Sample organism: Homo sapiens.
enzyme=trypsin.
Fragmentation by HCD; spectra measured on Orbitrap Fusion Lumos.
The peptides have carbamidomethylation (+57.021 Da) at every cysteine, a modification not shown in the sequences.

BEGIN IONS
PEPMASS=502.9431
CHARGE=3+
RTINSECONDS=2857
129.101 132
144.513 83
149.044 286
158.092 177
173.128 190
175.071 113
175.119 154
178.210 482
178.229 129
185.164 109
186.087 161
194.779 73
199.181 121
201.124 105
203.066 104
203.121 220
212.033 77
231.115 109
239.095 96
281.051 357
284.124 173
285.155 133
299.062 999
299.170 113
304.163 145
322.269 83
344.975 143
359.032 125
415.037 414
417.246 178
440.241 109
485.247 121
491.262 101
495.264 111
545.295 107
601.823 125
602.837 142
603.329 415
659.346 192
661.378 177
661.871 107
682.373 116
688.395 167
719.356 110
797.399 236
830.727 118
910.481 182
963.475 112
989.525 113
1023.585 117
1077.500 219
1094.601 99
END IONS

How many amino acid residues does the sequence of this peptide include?
12 residues.

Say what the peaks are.
158.092: a2 | 175.119: y1 | 186.087: b2 | 285.155: b3 | 299.170: int. AVQ | 440.241: y3 | 603.329: y9-NH3 2+ | 661.378: y10 2+ | 682.373: y4 | 797.399: y5 | 910.481: y6 | 1023.585: y7 | 1094.601: y8

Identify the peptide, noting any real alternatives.
NAVQALIDK[GG]HQR
Match confidence: 99%

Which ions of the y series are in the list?
y1, y3, y4, y5, y6, y7, y8 and y10.